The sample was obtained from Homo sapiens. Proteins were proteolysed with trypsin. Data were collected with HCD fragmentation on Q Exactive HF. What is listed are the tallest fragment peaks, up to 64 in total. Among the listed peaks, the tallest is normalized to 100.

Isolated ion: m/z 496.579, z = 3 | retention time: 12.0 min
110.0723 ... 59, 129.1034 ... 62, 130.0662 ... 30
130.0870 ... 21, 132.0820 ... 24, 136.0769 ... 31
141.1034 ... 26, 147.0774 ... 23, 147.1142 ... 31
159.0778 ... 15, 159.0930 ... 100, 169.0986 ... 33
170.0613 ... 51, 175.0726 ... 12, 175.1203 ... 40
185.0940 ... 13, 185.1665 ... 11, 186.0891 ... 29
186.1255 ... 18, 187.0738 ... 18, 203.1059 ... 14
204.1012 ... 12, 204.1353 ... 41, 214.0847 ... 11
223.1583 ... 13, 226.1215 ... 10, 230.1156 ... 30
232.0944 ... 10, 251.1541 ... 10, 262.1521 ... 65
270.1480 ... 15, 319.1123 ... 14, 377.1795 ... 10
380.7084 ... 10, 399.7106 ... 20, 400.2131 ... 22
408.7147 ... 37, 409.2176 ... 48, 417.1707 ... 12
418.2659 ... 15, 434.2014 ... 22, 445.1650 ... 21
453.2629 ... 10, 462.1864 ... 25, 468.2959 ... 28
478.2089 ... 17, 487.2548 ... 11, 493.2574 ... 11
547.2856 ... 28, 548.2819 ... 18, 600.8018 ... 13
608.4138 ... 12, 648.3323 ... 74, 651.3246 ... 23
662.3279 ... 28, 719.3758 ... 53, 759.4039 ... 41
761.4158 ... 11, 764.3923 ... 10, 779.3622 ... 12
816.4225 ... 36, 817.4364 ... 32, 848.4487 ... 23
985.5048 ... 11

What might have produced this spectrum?
WTSQHSNTQTLGK (prob. 0.99)

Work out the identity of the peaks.
mz,ion
110.0723,immonium H
129.1034,y1-H2O
130.0870,y1-NH3
147.1142,y1
159.0930,immonium W
186.1255,y2-H2O
204.1353,y2
418.2659,y4
493.2574,y9^2+
548.2819,y10-H2O^2+
600.8018,y11^2+
651.3246,y12^2+
761.4158,y7
848.4487,y8
985.5048,y9

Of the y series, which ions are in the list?
y1, y2, y4, y7, y8, y9, y11 and y12.

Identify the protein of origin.
La-related protein 1 (LARP1, Q6PKG0), residues 1084 to 1096.